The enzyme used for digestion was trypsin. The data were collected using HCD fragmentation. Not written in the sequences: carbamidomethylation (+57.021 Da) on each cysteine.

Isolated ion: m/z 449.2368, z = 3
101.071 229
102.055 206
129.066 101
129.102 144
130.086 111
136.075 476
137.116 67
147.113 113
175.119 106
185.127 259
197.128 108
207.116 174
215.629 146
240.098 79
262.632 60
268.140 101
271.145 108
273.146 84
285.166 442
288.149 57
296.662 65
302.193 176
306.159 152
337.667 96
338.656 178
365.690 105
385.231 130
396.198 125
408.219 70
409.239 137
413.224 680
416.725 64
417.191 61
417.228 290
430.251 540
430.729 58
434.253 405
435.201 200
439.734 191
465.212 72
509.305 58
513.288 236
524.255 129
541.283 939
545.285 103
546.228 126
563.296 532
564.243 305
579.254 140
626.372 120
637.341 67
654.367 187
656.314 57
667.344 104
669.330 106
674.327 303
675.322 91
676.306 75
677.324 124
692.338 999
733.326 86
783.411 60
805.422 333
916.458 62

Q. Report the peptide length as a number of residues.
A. 10 residues long.

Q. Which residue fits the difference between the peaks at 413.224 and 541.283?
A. The difference is 128.059, which corresponds to glutamine (Q), residue mass 128.059.

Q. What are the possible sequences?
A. RQQQLEEMRK (prob. 0.99)

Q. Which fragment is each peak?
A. 101.07 Imm-Q; 102.06 Imm-E; 129.10 y1-H2O; 130.09 y1-NH3; 147.11 y1; 207.12 b3++; 262.63 b4-NH3++; 268.14 b2-NH3; 271.15 b4++; 273.15 y4-H2O++; 285.17 b2; 288.15 internal-MR; 337.67 y5-H2O++; 385.23 a3; 396.20 b3-NH3; 413.22 b3; 417.19 internal-EMR; 417.23 y3-NH3; 434.25 y3; 513.29 a4; 524.26 b4-NH3; 541.28 b4; 545.29 y4-H2O; 563.30 y4; 626.37 a5; 637.34 b5-NH3; 654.37 b5; 674.33 y5-H2O; 692.34 y5; 783.41 b6; 805.42 y6; 916.46 y7-NH3

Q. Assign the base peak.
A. For m/z 692.338, the assignment is y5: the last 5 residues (EEMRK), charge 1+.

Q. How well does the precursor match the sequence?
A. Theoretical m/z 449.2383; mass error -3.4 ppm.

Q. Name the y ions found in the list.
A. y1, y3, y4, y5 and y6.